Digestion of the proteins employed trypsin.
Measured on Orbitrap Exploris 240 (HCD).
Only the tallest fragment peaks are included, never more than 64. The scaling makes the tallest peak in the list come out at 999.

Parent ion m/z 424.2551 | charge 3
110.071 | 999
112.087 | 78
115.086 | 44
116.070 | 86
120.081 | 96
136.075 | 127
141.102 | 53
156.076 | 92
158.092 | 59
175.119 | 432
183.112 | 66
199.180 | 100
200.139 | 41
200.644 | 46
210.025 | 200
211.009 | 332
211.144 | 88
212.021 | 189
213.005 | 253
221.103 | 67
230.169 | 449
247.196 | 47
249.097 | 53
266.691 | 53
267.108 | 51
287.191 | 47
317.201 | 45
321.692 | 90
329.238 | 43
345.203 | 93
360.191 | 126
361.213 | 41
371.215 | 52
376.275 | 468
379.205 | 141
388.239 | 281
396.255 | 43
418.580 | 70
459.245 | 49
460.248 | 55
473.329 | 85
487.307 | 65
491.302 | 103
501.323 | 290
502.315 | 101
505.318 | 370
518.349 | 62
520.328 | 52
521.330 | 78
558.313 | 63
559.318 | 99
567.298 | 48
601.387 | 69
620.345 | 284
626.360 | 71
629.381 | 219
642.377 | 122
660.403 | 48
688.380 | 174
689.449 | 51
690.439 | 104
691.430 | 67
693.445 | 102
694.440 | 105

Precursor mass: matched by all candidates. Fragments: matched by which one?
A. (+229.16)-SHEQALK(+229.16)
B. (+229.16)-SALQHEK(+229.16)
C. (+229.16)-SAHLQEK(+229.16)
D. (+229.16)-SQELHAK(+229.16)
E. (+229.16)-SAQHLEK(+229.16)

B.

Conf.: 0.99
Labelled peaks: 110.071 (imm H); 376.275 (y1); 230.169 (tag ion); 505.318 (y2); 501.323 (b3); 388.239 (b2); 629.381 (b4); 642.377 (y3); 321.692 (y3++); 473.329 (a3); 418.580 (precursor-NH3+++); 601.387 (a4); 487.307 (y2-H2O); 317.201 (b1)